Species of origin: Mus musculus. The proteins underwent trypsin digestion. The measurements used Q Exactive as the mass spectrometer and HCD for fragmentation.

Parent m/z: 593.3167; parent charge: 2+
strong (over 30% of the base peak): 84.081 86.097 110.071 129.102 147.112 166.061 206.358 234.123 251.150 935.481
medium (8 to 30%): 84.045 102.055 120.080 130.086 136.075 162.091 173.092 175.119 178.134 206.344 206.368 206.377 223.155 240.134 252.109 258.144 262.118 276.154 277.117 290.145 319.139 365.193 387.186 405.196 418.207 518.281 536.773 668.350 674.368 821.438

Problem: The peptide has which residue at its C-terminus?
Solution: That is lysine (K).

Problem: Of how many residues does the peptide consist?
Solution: A total of 10 residues.

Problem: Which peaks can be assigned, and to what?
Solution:
- y1 +K, 147.112
- y2 +E, 276.154
- y3 +Q[Deamidated], 405.196
- y4 +I, 518.281
- y6 +GV, 674.368
- y7 +F, 821.438
- y8 +N, 935.481
- y9^2+ +H, 536.773
- b2 +IH, 251.150
- b3 +N, 365.193
- b6 +FGV, 668.350
- y1-H2O, 129.102
- y1-NH3, 130.086
- y2-H2O, 258.144
- y3-H2O, 387.186
- a2, 223.155
- int. NF-CO, 234.123
- int. HN, 252.109
- int. NF, 262.118
- int. NFG, 319.139
- int. NFGV, 418.207
- immonium E-H2O, 84.045
- immonium K-NH3, 84.081
- immonium L/I, 86.097
- immonium E, 102.055
- immonium H, 110.071
- immonium F, 120.080

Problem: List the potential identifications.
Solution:
- IHNFGVIQ[Deamidated]EK	almost certain